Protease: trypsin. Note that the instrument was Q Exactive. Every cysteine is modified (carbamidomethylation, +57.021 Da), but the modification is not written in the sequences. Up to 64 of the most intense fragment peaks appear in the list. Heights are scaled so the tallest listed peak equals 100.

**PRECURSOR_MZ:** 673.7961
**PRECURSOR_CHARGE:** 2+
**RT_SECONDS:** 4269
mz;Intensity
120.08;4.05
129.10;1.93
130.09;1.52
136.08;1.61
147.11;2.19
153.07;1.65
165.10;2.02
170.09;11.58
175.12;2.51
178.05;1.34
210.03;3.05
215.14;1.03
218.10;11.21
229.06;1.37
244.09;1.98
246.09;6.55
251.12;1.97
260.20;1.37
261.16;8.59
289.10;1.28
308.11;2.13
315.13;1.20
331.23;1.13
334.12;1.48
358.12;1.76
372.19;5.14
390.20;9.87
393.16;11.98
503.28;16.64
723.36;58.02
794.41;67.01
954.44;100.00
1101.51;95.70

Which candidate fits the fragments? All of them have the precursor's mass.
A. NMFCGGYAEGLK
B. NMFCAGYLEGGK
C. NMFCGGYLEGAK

Pick B, NMFCAGYLEGGK. How many b and y ions does each candidate match? 7 for A, 10 for B and 6 for C.

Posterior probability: 0.99
Ion assignments: immonium F 120.08 | y(1)-H2O+ 129.10 | y(1)-NH3+ 130.09 | immonium Y 136.08 | y(1)+ 147.11 | a(2)+ 218.10 | b(2)-NH3+ 229.06 | int. EGG 244.09 | b(2)+ 246.09 | y(3)+ 261.16 | int. CAG 289.10 | int. FC 308.11 | y(4)-H2O+ 372.19 | y(4)+ 390.20 | b(3)+ 393.16 | y(5)+ 503.28 | y(7)+ 723.36 | y(8)+ 794.41 | y(9)+ 954.44 | y(10)+ 1101.51